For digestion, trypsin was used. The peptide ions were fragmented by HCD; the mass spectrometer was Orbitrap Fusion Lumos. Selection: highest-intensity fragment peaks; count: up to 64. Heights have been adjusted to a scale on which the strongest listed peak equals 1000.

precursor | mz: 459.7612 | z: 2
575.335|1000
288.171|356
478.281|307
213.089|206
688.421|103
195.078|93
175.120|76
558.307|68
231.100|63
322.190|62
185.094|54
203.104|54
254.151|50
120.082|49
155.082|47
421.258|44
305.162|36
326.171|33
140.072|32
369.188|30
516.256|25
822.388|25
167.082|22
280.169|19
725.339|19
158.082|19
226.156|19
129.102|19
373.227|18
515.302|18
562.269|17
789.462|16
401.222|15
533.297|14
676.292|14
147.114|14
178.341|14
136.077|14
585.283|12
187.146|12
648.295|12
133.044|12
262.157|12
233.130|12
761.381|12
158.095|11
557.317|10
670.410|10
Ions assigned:
y1 175.120
y2 322.190
y3 421.258
y4 478.281
y5 575.335
y5 2+ 288.171
y6 688.421
y7 789.462
b2 231.100
y1-NH3 158.095
y2-NH3 305.162
y5-NH3 558.307
b2-H2O 213.089
b3-H2O 326.171
a2 203.104
PG internal 155.082
PGV internal 254.151
PGVF internal 401.222
imm. F 120.082
Peptide call: ETLPGVFR (99%)
Mods: none
Molecular formula: C42H67N11O12
Measured neutral mass: 917.508 Da